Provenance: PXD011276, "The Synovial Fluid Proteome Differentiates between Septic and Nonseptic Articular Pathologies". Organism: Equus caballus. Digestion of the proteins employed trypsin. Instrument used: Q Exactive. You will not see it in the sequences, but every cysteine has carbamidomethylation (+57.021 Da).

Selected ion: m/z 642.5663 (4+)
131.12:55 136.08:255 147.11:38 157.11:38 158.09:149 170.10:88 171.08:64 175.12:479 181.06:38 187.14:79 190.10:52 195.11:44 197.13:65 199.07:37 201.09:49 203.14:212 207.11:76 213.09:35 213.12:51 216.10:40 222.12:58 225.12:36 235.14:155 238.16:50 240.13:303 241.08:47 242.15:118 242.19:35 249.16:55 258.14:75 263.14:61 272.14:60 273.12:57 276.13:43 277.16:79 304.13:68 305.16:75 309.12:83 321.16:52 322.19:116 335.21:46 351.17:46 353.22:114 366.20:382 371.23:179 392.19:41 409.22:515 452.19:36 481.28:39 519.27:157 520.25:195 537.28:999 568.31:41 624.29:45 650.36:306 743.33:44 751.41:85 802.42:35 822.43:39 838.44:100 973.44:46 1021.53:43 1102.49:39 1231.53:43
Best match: EKLQEEMVQREEAESTLQSFR
Match confidence: 0.90
Other candidates: -
Chemical formula: C107H175N31O40S | Calculated mass: 2566.2333 Da | Precursor mass error: +1.1 ppm | Bond coverage: 9 of 20 | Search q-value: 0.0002 | Protein: Vimentin (VIM, F7B5C4) | Protein positions: 187-207
Peak annotations:
| m/z | ion |
|---|---|
| 157.11 | y1-H2O |
| 158.09 | y1-NH3 |
| 175.12 | y1 |
| 201.09 | int. EA |
| 216.10 | int. QS |
| 240.13 | b2-H2O |
| 242.15 | int. LQ |
| 242.19 | int. KL |
| 258.14 | b2 |
| 305.16 | y2-NH3 |
| 322.19 | y2 |
| 353.22 | b3-H2O |
| 371.23 | b3 |
| 392.19 | y3-NH3 |
| 409.22 | y3 |
| 481.28 | b4-H2O |
| 519.27 | y4-H2O |
| 520.25 | y4-NH3 |
| 537.28 | y4 |
| 650.36 | y5 |
| 751.41 | y6 |
| 838.44 | y7 |